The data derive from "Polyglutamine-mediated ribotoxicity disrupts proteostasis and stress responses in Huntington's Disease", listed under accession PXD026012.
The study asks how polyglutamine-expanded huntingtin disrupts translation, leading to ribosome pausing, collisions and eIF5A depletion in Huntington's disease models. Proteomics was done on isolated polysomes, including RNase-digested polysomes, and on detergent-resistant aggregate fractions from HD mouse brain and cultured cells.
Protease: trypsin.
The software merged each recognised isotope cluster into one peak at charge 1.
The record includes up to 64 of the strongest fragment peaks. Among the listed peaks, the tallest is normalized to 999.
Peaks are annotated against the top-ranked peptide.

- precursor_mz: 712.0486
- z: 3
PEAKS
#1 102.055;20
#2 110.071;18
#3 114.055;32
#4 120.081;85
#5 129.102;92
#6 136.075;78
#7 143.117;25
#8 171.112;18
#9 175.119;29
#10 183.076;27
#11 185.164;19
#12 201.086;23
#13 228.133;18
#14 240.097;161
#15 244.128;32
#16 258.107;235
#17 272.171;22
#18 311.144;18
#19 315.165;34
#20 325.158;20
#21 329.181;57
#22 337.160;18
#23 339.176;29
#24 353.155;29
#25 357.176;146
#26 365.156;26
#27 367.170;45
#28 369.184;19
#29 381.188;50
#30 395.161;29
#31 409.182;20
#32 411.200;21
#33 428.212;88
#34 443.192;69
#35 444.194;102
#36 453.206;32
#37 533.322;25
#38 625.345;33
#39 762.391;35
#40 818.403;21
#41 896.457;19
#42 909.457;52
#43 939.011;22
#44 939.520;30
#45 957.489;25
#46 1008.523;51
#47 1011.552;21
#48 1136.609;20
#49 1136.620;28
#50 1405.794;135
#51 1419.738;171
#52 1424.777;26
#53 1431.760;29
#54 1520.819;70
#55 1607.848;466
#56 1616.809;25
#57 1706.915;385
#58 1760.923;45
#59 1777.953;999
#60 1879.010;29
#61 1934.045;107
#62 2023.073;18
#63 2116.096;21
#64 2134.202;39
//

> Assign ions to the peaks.
y1 +R (175.119) | y4 +MKV (533.322) | y6 +ND (762.391) | y7 +F (909.457) | y8 +V (1008.523) | y9 +K (1136.620) | y12 +GVI (1405.794) | y13 +D (1520.819) | y14 +S (1607.848) | y15 +V (1706.915) | y16 +A (1777.953) | y17^2 +V (939.011) | y18 +G (1934.045) | b1 +[+42.0106]-A (114.055) | b2 +S (201.086) | b3 +G (258.107) | b4 +V (357.176) | b5 +A (428.212) | y16-NH3 (1760.923) | b2-H2O (183.076) | b3-H2O (240.097) | a4 (329.181) | VA-CO internal (143.117) | VA internal (171.112) | GVA internal (228.133) | SGV internal (244.128) | SGVA internal (315.165) | immonium F (120.081) | y17^2 13C (939.520)

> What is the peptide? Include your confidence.
* [+42.0106]-ASGVAVSDGVIKVFNDMKVR [0.99]

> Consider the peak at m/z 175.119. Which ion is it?
m/z 175.119 is due to y1, that is, the last residue (R), charge 1+.

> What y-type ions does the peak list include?
y1, y4, y6, y7, y8, y9, y12, y13, y14, y15, y16, y17 and y18.

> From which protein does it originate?
Cofilin-1 (CFL1, P23528, Homo sapiens), residues 2 to 21; it is shared, with other genes numbering 1.